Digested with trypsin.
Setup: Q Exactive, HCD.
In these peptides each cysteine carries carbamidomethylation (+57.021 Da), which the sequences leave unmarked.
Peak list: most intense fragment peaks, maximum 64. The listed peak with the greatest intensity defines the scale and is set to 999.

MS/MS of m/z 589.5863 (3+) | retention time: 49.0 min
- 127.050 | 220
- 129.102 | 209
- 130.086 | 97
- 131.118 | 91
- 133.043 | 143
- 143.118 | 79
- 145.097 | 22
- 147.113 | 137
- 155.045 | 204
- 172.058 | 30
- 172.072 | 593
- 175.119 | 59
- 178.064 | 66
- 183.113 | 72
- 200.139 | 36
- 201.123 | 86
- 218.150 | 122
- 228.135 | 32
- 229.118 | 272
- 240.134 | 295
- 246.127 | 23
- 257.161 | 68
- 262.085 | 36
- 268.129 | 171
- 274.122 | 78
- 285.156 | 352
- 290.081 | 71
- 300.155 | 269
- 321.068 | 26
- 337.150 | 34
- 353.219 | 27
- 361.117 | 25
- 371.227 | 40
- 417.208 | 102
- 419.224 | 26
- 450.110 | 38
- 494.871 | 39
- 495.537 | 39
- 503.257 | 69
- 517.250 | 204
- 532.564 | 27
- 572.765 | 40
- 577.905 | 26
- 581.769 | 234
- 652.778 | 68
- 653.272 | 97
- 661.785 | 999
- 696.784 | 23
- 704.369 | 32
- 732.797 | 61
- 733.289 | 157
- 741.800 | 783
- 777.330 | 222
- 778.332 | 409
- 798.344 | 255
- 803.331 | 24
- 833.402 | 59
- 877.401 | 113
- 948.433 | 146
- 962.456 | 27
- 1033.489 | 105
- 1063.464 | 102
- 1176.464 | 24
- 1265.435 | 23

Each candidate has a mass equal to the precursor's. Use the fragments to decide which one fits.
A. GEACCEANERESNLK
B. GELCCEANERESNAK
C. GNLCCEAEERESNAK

C.

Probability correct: 99%
Explained peaks: 129.10 = y1-H2O, 130.09 = y1-NH3, 133.04 = imm(C(cam)), 147.11 = y1, 155.05 = b2-NH3, 172.07 = b2, 200.14 = y2-H2O, 201.12 = y2-NH3, 218.15 = y2, 228.14 = int. NL, 246.13 = int. LC-CO, 257.16 = a3, 262.09 = int. CE-CO, 268.13 = b3-NH3, 274.12 = int. LC, 285.16 = b3, 290.08 = int. CE, 321.07 = int. CC, 361.12 = int. CEA, 417.21 = y7(2+), 419.22 = y4, 450.11 = int. CCE, 494.87 = y12(3+), 517.25 = y9(2+), 532.56 = y13(3+), 572.77 = y10-H2O(2+), 581.77 = y10(2+), 652.78 = y11-H2O(2+), 653.27 = y11-NH3(2+), 661.79 = y11(2+), 704.37 = y6, 732.80 = y12-H2O(2+), 733.29 = y12-NH3(2+), 741.80 = y12(2+), 798.34 = y13(2+), 833.40 = y7, 962.46 = y8, 1033.49 = y9